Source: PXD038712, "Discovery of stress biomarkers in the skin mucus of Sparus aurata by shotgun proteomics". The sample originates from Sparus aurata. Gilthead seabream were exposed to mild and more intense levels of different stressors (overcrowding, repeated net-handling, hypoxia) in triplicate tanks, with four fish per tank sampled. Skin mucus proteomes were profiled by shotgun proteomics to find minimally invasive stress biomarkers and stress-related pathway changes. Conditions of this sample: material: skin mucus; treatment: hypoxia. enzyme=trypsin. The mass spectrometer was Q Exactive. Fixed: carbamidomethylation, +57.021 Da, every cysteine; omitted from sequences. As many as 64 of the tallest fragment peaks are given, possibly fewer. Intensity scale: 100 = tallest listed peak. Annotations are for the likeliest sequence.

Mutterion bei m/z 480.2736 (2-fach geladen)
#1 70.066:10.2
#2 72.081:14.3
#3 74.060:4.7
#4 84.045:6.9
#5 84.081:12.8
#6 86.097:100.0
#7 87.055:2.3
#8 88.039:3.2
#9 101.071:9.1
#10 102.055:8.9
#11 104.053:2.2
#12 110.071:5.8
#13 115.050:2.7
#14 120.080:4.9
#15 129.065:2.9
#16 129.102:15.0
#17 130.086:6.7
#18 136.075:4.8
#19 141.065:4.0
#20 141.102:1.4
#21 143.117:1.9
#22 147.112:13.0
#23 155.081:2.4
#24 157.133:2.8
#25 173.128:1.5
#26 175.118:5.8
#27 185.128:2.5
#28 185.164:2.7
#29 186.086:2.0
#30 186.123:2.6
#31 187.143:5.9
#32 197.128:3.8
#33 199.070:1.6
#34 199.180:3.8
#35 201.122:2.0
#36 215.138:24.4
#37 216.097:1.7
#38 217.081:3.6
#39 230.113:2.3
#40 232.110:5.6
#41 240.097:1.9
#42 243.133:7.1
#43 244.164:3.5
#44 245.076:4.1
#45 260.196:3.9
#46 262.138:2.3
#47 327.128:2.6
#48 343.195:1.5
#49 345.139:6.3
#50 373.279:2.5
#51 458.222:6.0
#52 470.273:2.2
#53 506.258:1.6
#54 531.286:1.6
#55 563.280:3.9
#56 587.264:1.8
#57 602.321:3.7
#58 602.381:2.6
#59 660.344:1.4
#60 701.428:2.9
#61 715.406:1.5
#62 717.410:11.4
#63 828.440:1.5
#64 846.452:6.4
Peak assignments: 74.060 -> imm. T | 84.045 -> imm. E-H2O | 84.081 -> imm. K-NH3 | 86.097 -> imm. L/I | 88.039 -> imm. D | 101.071 -> imm. Q | 102.055 -> imm. E | 129.102 -> y1-H2O | 130.086 -> y1-NH3 | 147.112 -> y1 | 199.070 -> internal DT-H2O | 215.138 -> a2 | 217.081 -> internal DT | 230.113 -> internal TQ | 243.133 -> b2 | 245.076 -> internal ED | 260.196 -> y2 | 327.128 -> internal DTQ-H2O | 343.195 -> internal TQL | 345.139 -> internal DTQ | 373.279 -> y3 | 458.222 -> internal DTQL | 587.264 -> b5 | 602.381 -> y5 | 717.410 -> y6 | 828.440 -> y7-H2O | 846.452 -> y7
Interpretation: LEDTQLIK
Certainty: confident
Chemical formula: C42H74N10O15
Monoisotopic mass: 958.5335 Da
Error: -0.9 ppm
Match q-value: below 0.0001
Protein: T-complex protein 1 subunit epsilon (CCT5, A0A671XH78)
Location: 219-226
Observed mass: 958.533 Da